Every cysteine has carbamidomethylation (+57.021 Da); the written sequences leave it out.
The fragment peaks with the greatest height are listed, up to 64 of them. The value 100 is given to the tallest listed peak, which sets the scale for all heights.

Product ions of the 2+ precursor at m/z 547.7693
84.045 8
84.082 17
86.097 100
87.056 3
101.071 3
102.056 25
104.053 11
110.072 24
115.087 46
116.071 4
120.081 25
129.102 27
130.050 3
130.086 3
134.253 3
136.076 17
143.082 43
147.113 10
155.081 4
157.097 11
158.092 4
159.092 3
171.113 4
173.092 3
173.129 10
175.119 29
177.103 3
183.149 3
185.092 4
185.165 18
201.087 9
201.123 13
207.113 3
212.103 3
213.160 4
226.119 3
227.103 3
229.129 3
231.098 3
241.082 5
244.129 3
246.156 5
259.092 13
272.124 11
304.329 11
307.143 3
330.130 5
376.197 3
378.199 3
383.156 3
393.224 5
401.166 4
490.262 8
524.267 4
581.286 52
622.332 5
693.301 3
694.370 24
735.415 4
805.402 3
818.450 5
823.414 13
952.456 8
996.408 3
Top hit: AAEEIGMFAR - 99%
Modified residues: none; Formula: C47H75N13O15S; Calculated monoisotopic mass: 1093.5226 Da; Precursor error: +1.3 ppm; Cleavages seen: 8 of 9; Residues whose order the peaks leave open: none
Interpreted peaks: immonium L/I at 86.097; y5 at 581.286; a2 at 115.087; b2 at 143.082; y1 at 175.119; immonium E at 102.056; immonium F at 120.081; y6 at 694.370; y7 at 823.414; int. EE at 259.092; immonium M at 104.053; b3 at 272.124; int. AE at 201.087; y8 at 952.456; immonium E-H2O at 84.045; int. EE-H2O at 241.082; y2 at 246.156; int. AEE at 330.130; y3 at 393.224; int. IG at 171.113; y4 at 524.267; y1-NH3 at 158.092; b4 at 401.166; b4-H2O at 383.156; int. AE-CO at 173.092; y2-NH3 at 229.129; y7-H2O at 805.402; int. EE-CO at 231.098; y3-NH3 at 376.197; a3 at 244.129

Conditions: Digestion: trypsin. Acquisition instrument: Q Exactive.